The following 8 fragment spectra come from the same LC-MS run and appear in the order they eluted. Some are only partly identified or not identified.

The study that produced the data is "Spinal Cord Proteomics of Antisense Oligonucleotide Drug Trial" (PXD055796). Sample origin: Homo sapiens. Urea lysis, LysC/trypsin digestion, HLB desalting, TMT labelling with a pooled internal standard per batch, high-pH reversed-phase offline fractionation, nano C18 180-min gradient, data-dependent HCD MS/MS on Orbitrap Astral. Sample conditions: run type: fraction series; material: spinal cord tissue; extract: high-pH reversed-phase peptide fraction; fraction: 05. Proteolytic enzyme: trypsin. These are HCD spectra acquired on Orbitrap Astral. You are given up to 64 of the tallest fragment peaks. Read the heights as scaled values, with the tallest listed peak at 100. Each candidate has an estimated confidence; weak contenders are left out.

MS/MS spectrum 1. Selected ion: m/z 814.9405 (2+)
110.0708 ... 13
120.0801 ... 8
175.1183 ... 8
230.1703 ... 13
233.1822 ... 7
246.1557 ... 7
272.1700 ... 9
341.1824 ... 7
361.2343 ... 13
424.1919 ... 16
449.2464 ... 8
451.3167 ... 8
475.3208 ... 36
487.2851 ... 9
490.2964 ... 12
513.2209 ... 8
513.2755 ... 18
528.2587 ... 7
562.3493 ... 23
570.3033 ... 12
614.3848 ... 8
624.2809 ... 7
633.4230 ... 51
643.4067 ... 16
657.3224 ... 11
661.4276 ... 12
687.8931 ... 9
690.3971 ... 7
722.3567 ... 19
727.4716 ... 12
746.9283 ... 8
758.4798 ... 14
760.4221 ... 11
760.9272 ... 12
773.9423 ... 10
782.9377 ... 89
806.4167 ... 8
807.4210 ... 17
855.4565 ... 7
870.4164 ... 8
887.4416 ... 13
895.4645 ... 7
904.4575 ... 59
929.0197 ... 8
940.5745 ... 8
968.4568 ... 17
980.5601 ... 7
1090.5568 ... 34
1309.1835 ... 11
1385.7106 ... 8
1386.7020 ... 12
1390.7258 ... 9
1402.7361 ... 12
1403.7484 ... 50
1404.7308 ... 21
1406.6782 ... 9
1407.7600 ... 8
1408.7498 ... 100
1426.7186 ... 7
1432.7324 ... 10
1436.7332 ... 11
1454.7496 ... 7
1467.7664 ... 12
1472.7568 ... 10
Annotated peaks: 175.1183 (y1 +R) | 272.1700 (y2 +P) | 513.2755 (y5 +PSG) | 570.3033 (y6 +G) | 968.4568 (y10) | 475.3208 (b2 +[TMTpro]-GI) | 562.3493 (b3 +S) | 1454.7496 (b13) | 643.4067 (b4-H2O) | 1436.7332 (b13-H2O) | 806.4167 (prec-NH3 2+)
Interpretation: [TMTpro]-GISVP[Oxidation]GPMGPSGPR (confidence 55%); else [TMTpro]-GISVPGPM[Oxidation]GPSGPR (confidence 40%); else [TMTpro]-GISVPGP[Oxidation]MGPSGPR (confidence 5%)
Same sequence; the site is what is uncertain.
From protein: Collagen alpha-1(I) chain (COL1A1, P02452)
Protein's organism: Homo sapiens
Observed mass: 1627.866 Da

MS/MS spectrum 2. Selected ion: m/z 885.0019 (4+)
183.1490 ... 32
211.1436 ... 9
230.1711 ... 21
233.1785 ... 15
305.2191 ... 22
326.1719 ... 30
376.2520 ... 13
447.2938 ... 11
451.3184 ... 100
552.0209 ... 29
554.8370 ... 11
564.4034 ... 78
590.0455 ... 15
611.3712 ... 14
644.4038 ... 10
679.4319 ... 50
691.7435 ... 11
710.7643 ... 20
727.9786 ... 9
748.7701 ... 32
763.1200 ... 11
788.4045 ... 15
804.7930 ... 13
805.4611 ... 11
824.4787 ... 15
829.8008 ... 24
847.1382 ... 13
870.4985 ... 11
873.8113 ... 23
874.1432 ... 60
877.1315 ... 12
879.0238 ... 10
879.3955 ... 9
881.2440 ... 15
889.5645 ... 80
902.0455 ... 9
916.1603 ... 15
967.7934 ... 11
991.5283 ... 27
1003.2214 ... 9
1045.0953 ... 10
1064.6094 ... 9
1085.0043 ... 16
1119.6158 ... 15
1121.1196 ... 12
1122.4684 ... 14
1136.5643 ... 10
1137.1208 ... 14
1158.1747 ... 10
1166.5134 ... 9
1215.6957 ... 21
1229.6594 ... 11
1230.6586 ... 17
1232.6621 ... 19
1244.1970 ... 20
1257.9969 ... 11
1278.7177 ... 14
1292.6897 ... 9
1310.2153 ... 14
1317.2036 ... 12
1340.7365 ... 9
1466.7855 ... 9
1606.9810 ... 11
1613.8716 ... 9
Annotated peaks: 451.3184 (y1 +K[TMTpro]) | 564.4034 (y2 +I) | 679.4319 (y3 +D) | 889.5645 (y5 +PI) | 1292.6897 (y9) | 376.2520 (b1 +[TMTpro]-A) | 447.2938 (b2 +A) | 554.8370 (b6 2+) | 611.3712 (b7 2+ +L) | 552.0209 (b8 3+ +K[TMTpro]) | 748.7701 (b13 3+) | 1158.1747 (b14 2+ +A) | 1215.6957 (b15 2+ +D) | 1244.1970 (b16 2+ +G) | 829.8008 (b16 3+) | 991.5283 (b20 3+) | 183.1490 (internal PI-CO) | 211.1436 (internal PI) | 326.1719 (internal PID)
Interpretation: [TMTpro]-AAGK[TMTpro]GDLK[TMTpro]LYAQDADGC[Carbamidomethyl]PIDIK[TMTpro] at M+1 (confidence 99%)
Calculated mass: 3534.9862 Da
Explained intensity: 49%
From protein: Filamin-C (FLNC, Q14315)
Protein's organism: Homo sapiens
Observed mass: 3535.978 Da (M+1 peak)
Residues the ladder does not order: G3-D6, L9-D13, P18-I19

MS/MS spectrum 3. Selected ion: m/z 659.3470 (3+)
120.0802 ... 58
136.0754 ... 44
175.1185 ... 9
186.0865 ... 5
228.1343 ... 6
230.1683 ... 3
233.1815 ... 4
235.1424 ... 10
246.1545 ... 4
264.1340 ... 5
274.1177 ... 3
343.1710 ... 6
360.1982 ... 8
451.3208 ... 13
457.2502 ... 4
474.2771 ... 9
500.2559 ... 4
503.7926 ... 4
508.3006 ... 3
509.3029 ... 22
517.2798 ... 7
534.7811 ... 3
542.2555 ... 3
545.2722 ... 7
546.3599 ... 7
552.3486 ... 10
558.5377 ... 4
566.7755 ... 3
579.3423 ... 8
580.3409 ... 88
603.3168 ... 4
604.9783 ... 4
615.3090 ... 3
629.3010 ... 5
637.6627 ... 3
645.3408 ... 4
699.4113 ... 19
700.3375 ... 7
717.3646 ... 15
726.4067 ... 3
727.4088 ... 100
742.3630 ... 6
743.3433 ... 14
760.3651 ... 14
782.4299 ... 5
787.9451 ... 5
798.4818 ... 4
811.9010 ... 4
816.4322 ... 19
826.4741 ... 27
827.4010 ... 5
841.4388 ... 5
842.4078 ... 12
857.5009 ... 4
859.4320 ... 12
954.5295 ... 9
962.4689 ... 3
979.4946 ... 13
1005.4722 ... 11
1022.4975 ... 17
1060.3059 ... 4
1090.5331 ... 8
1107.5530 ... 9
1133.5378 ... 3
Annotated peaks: 175.1185 (y1 +R) | 246.1545 (y2 +A) | 360.1982 (y3 +N) | 517.2798 (y4 +R[Deamidated]) | 760.3651 (y6 +NE) | 859.4320 (y7 +V) | 1022.4975 (y8 +Y) | 509.3029 (b2 +[TMTpro]-GF) | 580.3409 (b3 +A) | 727.4088 (b4 +F) | 826.4741 (b5 +V) | 954.5295 (b6 +Q) | 343.1710 (y3-NH3) | 500.2559 (y4-NH3) | 629.3010 (y5-NH3) | 742.3630 (y6-H2O) | 743.3433 (y6-NH3) | 842.4078 (y7-NH3) | 1005.4722 (y8-NH3) | 1133.5378 (y9-NH3) | 566.7755 (y9-H2O 2+) | 552.3486 (a3) | 699.4113 (a4) | 798.4818 (a5) | 186.0865 (internal NA) | 228.1343 (internal VQ) | 120.0802 (F immonium) | 136.0754 (Y immonium)
Interpretation: [TMTpro]-GFAFVQYVNER[Deamidated]NAR (confidence 90%)
Calculated mass: 1975.0236 Da
Explained intensity: 71%
From protein: Heterogeneous nuclear ribonucleoproteins C1/C2 (HNRNPC, P07910)
Protein's organism: Homo sapiens
Observed mass: 1975.019 Da
Residues the ladder does not order: G1-F2, N9-E10

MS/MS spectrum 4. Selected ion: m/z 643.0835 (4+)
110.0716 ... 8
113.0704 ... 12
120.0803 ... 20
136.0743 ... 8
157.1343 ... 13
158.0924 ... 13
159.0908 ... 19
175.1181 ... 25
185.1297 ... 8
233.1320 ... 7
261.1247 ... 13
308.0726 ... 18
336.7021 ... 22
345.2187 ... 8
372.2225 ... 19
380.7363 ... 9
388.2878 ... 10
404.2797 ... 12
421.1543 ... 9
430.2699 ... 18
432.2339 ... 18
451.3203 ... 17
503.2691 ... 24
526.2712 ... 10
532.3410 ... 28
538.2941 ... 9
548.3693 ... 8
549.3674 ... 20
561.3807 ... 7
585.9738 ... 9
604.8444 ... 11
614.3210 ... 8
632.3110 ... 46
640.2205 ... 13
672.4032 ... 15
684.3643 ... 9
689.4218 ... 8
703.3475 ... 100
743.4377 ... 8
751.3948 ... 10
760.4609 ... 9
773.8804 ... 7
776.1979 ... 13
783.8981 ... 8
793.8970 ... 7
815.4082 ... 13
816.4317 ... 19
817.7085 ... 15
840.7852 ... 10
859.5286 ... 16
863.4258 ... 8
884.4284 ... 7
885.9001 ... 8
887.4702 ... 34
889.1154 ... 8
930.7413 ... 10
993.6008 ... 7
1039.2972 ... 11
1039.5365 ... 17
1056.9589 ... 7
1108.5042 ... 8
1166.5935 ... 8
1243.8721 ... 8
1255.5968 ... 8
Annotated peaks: 175.1181 (y1 +R) | 432.2339 (y3 +WA) | 503.2691 (y4 +A) | 632.3110 (y5 +E) | 703.3475 (y6 +A) | 816.4317 (y7 +I) | 887.4702 (y8 +A) | 404.2797 (b1 +[TMTpro]-V) | 532.3410 (b2 +Q) | 689.4218 (b3 +R[Deamidated]) | 345.2187 (b3 2+) | 760.4609 (b4 +A) | 380.7363 (b4 2+) | 859.5286 (b5 +V) | 430.2699 (b5 2+) | 1166.5935 (b7 +C[Carbamidomethyl]M[Oxidation]) | 158.0924 (y1-NH3) | 672.4032 (b3-NH3) | 336.7021 (b3-NH3 2+) | 743.4377 (b4-NH3) | 372.2225 (b4-NH3 2+) | 157.1343 (internal AI-CO) | 185.1297 (internal AI) | 233.1320 (internal M[Oxidation]L-CO) | 261.1247 (internal M[Oxidation]L) | 308.0726 (internal C[Carbamidomethyl]M[Oxidation]) | 421.1543 (internal C[Carbamidomethyl]M[Oxidation]L) | 159.0908 (W immonium)
Interpretation: [TMTpro]-VQR[Deamidated]AVC[Carbamidomethyl]M[Oxidation]LSNTTAIAEAWAR (confidence 90%)
Calculated mass: 2568.3113 Da
Explained intensity: 60%
Observed mass: 2568.305 Da
Residues the ladder does not order: C6-M7, L8-T12, W18-A19

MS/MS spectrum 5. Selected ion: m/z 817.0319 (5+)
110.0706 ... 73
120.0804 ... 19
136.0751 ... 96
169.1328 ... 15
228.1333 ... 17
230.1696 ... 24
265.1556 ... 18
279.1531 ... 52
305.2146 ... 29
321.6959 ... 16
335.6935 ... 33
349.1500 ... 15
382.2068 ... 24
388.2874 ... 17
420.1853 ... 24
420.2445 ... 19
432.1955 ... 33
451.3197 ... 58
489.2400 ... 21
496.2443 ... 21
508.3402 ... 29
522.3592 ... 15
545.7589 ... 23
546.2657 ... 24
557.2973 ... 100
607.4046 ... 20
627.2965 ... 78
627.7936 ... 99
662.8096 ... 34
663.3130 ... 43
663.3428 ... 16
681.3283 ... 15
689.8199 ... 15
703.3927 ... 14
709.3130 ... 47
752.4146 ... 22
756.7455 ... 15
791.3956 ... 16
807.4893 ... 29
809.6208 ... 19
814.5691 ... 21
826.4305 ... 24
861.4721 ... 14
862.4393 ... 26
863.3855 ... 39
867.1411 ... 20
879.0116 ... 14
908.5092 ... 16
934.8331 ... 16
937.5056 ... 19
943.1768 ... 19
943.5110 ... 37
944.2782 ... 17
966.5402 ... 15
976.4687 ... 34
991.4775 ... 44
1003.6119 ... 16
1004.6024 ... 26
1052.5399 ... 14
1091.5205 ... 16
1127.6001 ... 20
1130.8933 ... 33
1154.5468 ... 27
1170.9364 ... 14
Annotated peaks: 451.3197 (y1 +K[TMTpro]) | 522.3592 (y2 +A) | 703.3927 (y15 3+) | 752.4146 (y16 3+ +F) | 867.1411 (y20 3+) | 943.1768 (y22 3+ +VE) | 663.3428 (b3 +[TMTpro]-WGD) | 791.3956 (b5 +AG) | 862.4393 (b6 +A) | 991.4775 (b7 +E) | 1154.5468 (b8 +Y) | 879.0116 (y12-H2O 2+) | 110.0706 (H immonium) | 120.0804 (F immonium) | 136.0751 (Y immonium) | 305.2146 (tag ion) | 943.5110 (y22 3+ iso1)
Interpretation: [TMTpro]-WGDAGAEYVVESTGVFTTMEK[TMTpro]AGAHLQGGAK[TMTpro] at M+1 (confidence 90%)
Calculated mass: 4079.1244 Da
Explained intensity: 30%
From protein: Glyceraldehyde-3-phosphate dehydrogenase (GAPDH, P04406)
Protein's organism: Homo sapiens
Observed mass: 4080.123 Da (M+1 peak)
Residues the ladder does not order: W1-D3, A4-G5, V10-E11, S12-V15, T17-G29

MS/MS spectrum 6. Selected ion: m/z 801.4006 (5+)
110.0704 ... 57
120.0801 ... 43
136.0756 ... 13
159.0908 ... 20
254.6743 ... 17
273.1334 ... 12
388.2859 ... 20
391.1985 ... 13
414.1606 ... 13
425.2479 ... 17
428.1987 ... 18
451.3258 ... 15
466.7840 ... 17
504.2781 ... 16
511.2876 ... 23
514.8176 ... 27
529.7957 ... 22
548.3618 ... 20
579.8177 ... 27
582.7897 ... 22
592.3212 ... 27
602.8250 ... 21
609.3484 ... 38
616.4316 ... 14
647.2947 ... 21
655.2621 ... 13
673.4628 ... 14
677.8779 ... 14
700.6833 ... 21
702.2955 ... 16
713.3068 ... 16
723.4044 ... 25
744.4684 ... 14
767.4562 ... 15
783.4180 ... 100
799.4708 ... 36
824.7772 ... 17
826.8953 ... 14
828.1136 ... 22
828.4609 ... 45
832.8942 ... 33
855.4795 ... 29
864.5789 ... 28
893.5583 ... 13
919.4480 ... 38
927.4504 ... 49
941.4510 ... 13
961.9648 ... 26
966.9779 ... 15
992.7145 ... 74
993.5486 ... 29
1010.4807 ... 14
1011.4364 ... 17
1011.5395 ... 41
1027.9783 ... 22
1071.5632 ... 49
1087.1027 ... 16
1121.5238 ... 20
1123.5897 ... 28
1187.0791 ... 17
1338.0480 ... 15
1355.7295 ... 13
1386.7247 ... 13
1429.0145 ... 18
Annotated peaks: 504.2781 (y4) | 799.4708 (y7 +PVV) | 993.5486 (y9 +GH) | 677.8779 (y12 2+ +ITF) | 783.4180 (y14 2+ +PN) | 1010.4807 (b7) | 941.4510 (b14 2+) | 1123.5897 (y10-NH3) | 110.0704 (H immonium) | 120.0801 (F immonium) | 136.0756 (Y immonium)
Interpretation: [TMTpro]-M[Oxidation]LDSGADYLHLDVMDGHFVPNITFGHPVVESLR at M+1 (confidence 60%); else anything else (confidence 40%)
Observed mass: 4001.967 Da (M+1 peak)

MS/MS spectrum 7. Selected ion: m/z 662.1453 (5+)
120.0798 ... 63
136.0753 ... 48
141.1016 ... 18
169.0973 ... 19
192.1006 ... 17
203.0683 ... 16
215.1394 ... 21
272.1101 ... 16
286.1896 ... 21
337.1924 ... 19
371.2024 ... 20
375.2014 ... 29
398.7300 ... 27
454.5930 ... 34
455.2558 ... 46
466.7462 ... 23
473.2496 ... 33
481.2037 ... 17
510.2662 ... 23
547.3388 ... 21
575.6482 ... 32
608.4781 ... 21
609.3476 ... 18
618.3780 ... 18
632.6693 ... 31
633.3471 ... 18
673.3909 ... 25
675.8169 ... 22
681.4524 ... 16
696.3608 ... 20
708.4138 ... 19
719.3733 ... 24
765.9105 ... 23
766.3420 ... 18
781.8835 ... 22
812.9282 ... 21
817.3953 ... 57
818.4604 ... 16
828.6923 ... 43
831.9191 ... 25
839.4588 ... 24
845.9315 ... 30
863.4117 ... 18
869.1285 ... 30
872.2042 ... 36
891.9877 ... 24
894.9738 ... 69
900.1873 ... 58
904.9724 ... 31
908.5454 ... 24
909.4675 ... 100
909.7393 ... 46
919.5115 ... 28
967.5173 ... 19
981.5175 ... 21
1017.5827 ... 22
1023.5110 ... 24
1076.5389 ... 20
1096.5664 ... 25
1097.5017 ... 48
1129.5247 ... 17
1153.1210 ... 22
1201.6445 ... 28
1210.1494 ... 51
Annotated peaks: 766.3420 (y6) | 1097.5017 (y9 +PAY) | 547.3388 (b2 +[TMTpro]-EI) | 618.3780 (b3 +A) | 818.4604 (b5 +EA) | 981.5175 (b6 +Y) | 120.0798 (F immonium) | 136.0753 (Y immonium)
Interpretation: [TMTpro]-EIAEAYLGYPVTNAVITVPAYFNDSQR at M+1 (confidence 60%); else anything else (confidence 40%)
Observed mass: 3305.690 Da (M+1 peak)

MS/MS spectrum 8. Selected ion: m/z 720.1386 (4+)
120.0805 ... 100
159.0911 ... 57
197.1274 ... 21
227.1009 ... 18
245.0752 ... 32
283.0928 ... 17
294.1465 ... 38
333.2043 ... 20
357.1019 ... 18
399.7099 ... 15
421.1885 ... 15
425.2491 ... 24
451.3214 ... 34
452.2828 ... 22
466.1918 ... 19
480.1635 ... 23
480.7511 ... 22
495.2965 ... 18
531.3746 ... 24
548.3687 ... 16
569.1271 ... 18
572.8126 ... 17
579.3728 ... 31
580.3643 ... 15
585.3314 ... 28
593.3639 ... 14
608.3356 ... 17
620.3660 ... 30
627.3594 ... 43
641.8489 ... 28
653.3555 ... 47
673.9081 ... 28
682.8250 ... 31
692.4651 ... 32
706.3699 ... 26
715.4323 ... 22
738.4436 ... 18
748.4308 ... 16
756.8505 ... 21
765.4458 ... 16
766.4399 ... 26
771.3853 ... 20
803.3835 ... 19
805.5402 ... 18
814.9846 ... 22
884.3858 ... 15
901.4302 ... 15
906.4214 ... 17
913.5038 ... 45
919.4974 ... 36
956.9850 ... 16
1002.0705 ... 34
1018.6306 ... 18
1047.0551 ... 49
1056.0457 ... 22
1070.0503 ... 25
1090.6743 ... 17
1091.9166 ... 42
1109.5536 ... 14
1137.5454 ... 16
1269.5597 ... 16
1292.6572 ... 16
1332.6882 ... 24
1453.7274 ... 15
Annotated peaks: 451.3214 (y1 +K[TMTpro]) | 579.3728 (y2 +Q) | 692.4651 (y3 +L) | 805.5402 (y4 +L) | 1090.6743 (y7 +GDL) | 1056.0457 (y16 2+) | 653.3555 (b4) | 766.4399 (b5 +I) | 913.5038 (b6 +F) | 1047.0551 (y16-H2O 2+) | 748.4308 (b5-H2O) | 738.4436 (a5) | 120.0805 (F immonium) | 159.0911 (W immonium)
Interpretation: [TMTpro]-GGFSIFWADDGLDTGDLLLQK[TMTpro] at M+1 (confidence 90%)
Calculated mass: 2875.5253 Da
Explained intensity: 32%
From protein: Cytosolic 10-formyltetrahydrofolate dehydrogenase (ALDH1L1, O75891)
Protein's organism: Homo sapiens
Observed mass: 2876.525 Da (M+1 peak)
Residues the ladder does not order: G1-S4, W7-T14, G15-L17